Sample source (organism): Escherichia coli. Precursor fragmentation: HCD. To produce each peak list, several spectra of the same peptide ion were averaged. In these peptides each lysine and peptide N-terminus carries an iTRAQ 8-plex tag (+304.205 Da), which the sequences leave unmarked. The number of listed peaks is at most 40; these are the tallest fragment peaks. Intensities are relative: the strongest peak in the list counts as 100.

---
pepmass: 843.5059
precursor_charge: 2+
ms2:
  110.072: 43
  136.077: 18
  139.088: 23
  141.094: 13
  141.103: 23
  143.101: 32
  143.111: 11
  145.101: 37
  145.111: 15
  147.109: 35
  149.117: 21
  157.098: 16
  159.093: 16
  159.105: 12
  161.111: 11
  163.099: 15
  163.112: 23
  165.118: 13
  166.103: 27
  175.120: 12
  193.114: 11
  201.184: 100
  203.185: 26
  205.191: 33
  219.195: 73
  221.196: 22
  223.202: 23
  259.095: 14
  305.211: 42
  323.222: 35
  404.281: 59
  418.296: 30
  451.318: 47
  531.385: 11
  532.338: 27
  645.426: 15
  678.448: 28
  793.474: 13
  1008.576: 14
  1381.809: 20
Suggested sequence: VQLTFN(deam)NLK
Match confidence: confident, 99%
Monoisotopic mass: 1684.9973 Da; Bonds covered: 6 of 8; Organism: Escherichia coli
Peaks accounted for: y1 451.318, y3 678.448, y4 793.474, b1 404.281, b2 532.338, b3 645.426, b6 1008.576, whole tag 305.211